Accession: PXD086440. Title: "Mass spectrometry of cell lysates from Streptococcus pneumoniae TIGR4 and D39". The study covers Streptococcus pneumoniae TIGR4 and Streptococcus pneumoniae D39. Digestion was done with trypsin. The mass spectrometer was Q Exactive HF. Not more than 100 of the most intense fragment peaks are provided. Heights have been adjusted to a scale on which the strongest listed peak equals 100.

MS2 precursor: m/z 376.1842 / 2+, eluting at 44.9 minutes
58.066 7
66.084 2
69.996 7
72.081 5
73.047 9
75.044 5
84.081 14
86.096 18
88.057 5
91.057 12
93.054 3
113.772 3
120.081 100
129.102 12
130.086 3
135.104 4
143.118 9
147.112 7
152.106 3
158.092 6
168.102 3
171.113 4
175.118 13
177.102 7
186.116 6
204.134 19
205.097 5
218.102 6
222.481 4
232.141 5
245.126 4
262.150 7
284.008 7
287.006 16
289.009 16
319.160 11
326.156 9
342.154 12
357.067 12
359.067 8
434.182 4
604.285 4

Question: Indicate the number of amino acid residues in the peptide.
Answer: 7 residues.

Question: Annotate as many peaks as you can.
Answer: y1 = 147.112, y2 = 204.134, y3 = 319.160, y4 = 434.182, y6 = 604.285, b2 = 205.097, y1-H2O = 129.102, y1-NH3 = 130.086, a2 = 177.102, GL-CO internal = 143.118, GL internal = 171.113, imm(K-NH3) = 84.081, imm(L/I) = 86.096, imm(F) = 120.081

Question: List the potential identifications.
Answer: FGLDDGK
P(correct): 99%

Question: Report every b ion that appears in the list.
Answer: b2.

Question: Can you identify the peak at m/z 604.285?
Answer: The identity of the m/z 604.285 peak is y6: the last 6 residues (GLDDGK), charge 1+.

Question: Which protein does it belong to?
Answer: RNA polymerase sigma factor SigA (sigA, P0A4I9, Streptococcus pneumoniae), residues 319 to 325.